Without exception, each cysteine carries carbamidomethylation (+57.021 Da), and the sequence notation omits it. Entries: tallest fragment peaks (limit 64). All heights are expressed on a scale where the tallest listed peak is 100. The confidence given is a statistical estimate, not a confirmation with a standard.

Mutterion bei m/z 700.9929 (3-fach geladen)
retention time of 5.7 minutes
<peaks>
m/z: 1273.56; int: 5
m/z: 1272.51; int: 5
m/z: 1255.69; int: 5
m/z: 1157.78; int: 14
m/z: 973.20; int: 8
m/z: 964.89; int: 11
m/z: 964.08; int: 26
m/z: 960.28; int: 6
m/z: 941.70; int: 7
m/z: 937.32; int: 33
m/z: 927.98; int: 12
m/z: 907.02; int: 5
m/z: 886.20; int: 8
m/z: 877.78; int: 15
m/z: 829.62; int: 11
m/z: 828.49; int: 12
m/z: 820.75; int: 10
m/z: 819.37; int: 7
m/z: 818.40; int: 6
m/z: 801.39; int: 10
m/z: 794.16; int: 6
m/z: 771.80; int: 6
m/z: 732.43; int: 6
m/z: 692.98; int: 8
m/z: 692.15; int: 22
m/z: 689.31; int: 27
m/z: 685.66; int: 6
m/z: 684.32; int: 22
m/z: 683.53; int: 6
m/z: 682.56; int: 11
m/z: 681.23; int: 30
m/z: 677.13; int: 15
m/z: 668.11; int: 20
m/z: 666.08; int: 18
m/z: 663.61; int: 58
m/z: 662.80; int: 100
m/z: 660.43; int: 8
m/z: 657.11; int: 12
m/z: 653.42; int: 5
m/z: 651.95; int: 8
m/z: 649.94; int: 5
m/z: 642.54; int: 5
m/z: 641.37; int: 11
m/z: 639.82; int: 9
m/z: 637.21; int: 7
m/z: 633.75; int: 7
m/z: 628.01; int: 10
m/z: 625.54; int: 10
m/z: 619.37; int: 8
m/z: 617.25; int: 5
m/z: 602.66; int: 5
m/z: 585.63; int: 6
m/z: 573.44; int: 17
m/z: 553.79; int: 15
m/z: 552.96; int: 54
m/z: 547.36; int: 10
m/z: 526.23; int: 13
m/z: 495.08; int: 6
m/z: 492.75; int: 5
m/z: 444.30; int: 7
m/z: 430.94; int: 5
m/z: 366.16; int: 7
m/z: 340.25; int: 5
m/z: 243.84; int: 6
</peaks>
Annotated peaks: 430.94: y7++, 444.30: y3+, 552.96: y14+++, 573.44: y4+, 633.75: y16+++, 641.37: y10++, 660.43: y5+, 662.80: y17+++, 819.37: y14-H2O++, 828.49: y14++, 964.08: b17++
ID: DSQDSSEAHRQEASELRR
Posterior probability: 99%
Modifications: none; Share of listed intensity explained: 30%; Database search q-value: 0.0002

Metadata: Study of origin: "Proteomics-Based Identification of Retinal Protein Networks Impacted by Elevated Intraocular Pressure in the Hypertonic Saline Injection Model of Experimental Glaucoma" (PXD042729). Sample organism: Rattus norvegicus. The sample: strain: Brown Norway; material: retina. The proteins were cleaved with trypsin. MS/MS acquired on LTQ Orbitrap Velos. MS2 resolution: low (0.5 m/z tolerance).